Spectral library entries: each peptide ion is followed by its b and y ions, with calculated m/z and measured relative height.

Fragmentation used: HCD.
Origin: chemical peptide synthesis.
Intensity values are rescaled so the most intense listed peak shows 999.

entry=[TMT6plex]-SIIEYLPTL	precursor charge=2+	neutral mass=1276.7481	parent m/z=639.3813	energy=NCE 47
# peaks
132.102 (40) <y1>
233.150 (260) <y2>
317.202 (470) <b1>
330.202 (140) <y3>
430.286 (659) <b2>
543.370 (549) <b3>
672.413 (999) <b4>
835.476 (110) <b5>

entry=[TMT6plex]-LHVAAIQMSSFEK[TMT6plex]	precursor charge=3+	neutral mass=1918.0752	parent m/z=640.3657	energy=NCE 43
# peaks
240.660 (210) <b2 2+>
290.194 (500) <b3 2+>
325.713 (869) <b4 2+>
343.254 (270) <b1>
361.232 (669) <b5 2+>
376.276 (420) <y1>
417.774 (40) <b6 2+>
480.313 (999) <b2>
481.803 (50) <b7 2+>
505.318 (310) <y2>
579.382 (270) <b3>
650.419 (360) <b4>
652.387 (160) <y3>
721.456 (440) <b5>
739.419 (140) <y4>
826.451 (170) <y5>
834.540 (100) <b6>
957.491 (70) <y6>
962.598 (20) <b7>
1085.550 (10) <y7>

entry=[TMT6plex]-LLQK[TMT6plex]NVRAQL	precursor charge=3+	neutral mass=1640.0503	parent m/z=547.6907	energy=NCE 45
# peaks
132.102 (100) <y1>
260.160 (30) <y2>
331.198 (20) <y3>
343.254 (879) <b1>
456.338 (519) <b2>
471.331 (639) <b4 2+>
487.299 (120) <y4>
528.352 (999) <b5 2+>
577.887 (320) <b6 2+>
584.397 (280) <b3>
593.367 (270) <y8 2+>
649.909 (270) <y9 2+>
691.456 (30) <b8 2+>
700.410 (120) <y6>
1057.668 (40) <y7>
1185.727 (40) <y8>
1298.811 (20) <y9>

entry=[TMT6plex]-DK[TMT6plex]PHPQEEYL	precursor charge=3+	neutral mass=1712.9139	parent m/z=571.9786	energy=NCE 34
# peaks
132.102 (50) <y1>
295.165 (80) <y2>
345.197 (50) <b1>
351.731 (40) <b2 2+>
400.258 (30) <b3 2+>
468.787 (999) <b4 2+>
517.313 (20) <b5 2+>
581.343 (110) <b6 2+>
645.864 (110) <b7 2+>
710.385 (250) <b8 2+>
791.917 (30) <b9 2+>
936.567 (30) <b4>

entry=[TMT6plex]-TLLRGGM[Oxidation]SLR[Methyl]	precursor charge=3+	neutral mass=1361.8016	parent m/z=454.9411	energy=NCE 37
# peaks
189.135 (999) <y1>
302.219 (410) <y2>
331.218 (330) <b1>
357.247 (150) <b4 2+>
385.758 (30) <b5 2+>
389.251 (400) <y3>
414.269 (180) <b6 2+>
444.302 (999) <b2>
487.786 (80) <b7 2+>
516.803 (30) <y9 2+>
531.302 (170) <b8 2+>
557.386 (490) <b3>
587.844 (30) <b9 2+>
593.308 (20) <y5>
650.329 (80) <y6>

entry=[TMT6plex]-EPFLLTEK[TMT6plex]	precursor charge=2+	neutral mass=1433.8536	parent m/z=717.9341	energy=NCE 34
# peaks
359.213 (999) <b1>
376.276 (210) <y1>
456.266 (40) <b2>
505.318 (120) <y2>
538.831 (50) <y7 2+>
603.334 (100) <b3>
606.366 (240) <y3>
716.418 (150) <b4>
719.450 (210) <y4>
829.502 (80) <b5>
832.534 (80) <y5>
930.550 (30) <b6>
979.603 (30) <y6>
1059.592 (30) <b7>
1076.655 (340) <y7>

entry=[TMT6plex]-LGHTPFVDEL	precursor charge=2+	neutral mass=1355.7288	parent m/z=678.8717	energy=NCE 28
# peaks
261.145 (60) <y2>
343.254 (40) <b1>
376.171 (70) <y3>
400.276 (40) <b2>
441.755 (789) <b6 2+>
475.240 (50) <y4>
491.290 (649) <b7 2+>
537.335 (300) <b3>
548.803 (949) <b8 2+>
613.324 (989) <b9 2+>
638.382 (999) <b4>
719.361 (460) <y6>
820.409 (60) <y7>
882.503 (130) <b6>
981.572 (130) <b7>
1096.599 (60) <b8>

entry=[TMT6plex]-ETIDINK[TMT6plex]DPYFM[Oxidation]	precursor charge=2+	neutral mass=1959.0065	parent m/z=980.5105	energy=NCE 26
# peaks
313.122 (20) <y2>
359.213 (30) <b1>
460.260 (20) <b2>
573.238 (150) <y4>
573.345 (40) <b3>
636.882 (50) <b7 2+>
688.265 (10) <y5>
688.371 (160) <b4>
694.395 (999) <b8 2+>
742.922 (20) <b9 2+>
801.456 (60) <b5>
824.453 (210) <b10 2+>
897.988 (390) <b11 2+>
915.498 (30) <b6>
1045.523 (20) <y6>
1159.566 (50) <y7>
1272.650 (90) <y8>
1387.783 (200) <b8>
1500.761 (10) <y10>
1601.808 (20) <y11>

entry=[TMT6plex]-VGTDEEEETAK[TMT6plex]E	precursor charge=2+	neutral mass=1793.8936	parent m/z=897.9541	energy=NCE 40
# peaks
329.239 (539) <b1>
386.260 (250) <b2>
487.308 (140) <b3>
505.318 (659) <y2>
576.355 (549) <y3>
602.335 (999) <b4>
677.403 (539) <y4>
731.377 (340) <b5>
806.446 (290) <y5>
824.428 (200) <b11 2+>
860.420 (380) <b6>
935.488 (210) <y6>
989.462 (360) <b7>
1064.531 (130) <y7>
1118.505 (380) <b8>
1193.573 (190) <y8>
1219.553 (150) <b9>
1290.590 (120) <b10>
1308.600 (80) <y9>
1466.670 (100) <y11>

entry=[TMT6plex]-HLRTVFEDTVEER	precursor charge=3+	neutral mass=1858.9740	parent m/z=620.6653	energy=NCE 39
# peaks
175.119 (999) <y1>
184.118 (70) <b1 2+>
240.660 (20) <b2 2+>
304.162 (779) <y2>
318.711 (100) <b3 2+>
367.229 (500) <b1>
369.235 (60) <b4 2+>
418.769 (90) <b5 2+>
433.204 (100) <y3>
480.313 (180) <b2>
492.303 (110) <b6 2+>
532.273 (110) <y4>
556.824 (80) <b7 2+>
614.338 (809) <b8 2+>
633.320 (529) <y5>
664.862 (120) <b9 2+>
747.383 (50) <y12 2+>
748.347 (200) <y6>
778.917 (60) <b11 2+>
843.438 (40) <b12 2+>
877.390 (180) <y7>
1024.458 (160) <y8>
1123.527 (90) <y9>
1224.574 (110) <y10>
1227.668 (130) <b8>

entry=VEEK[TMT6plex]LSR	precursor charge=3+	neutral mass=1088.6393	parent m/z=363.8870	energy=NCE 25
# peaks
175.119 (70) <y1>
229.118 (110) <b2>
262.151 (50) <y2>
358.161 (10) <b3>
366.750 (170) <y4 2+>
375.235 (60) <y3>
431.271 (909) <y5 2+>
495.793 (999) <y6 2+>

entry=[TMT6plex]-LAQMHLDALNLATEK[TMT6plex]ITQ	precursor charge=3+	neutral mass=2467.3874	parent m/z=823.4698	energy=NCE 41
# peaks
147.076 (20) <y1>
248.124 (20) <y2>
343.254 (60) <b1>
405.728 (370) <b5 2+>
414.291 (80) <b2>
462.270 (100) <b6 2+>
519.784 (999) <b7 2+>
542.350 (400) <b3>
555.302 (350) <b8 2+>
611.844 (60) <b9 2+>
668.866 (80) <b10 2+>
673.390 (500) <b4>
718.466 (60) <y4>
725.408 (10) <b11 2+>
810.449 (90) <b5>
811.450 (20) <b13 2+>
847.509 (40) <y5>
923.533 (10) <b6>
948.556 (70) <y6>
1019.593 (70) <y7>
1038.560 (40) <b7>
1109.598 (10) <b8>
1132.677 (20) <y8>
1246.720 (20) <y9>

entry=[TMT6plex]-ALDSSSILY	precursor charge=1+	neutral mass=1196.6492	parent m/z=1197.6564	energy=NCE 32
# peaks
295.165 (10) <y2>
301.207 (220) <b1>
414.291 (180) <b2>
529.318 (779) <b3>
616.350 (230) <b4>
703.382 (320) <b5>
790.414 (999) <b6>
903.498 (689) <b7>
1016.583 (500) <b8>

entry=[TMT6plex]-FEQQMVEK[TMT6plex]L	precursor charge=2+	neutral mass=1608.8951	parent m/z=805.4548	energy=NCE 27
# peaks
377.239 (333) <b1>
489.360 (333) <y2>
506.281 (666) <b2>
739.908 (999) <b8 2+>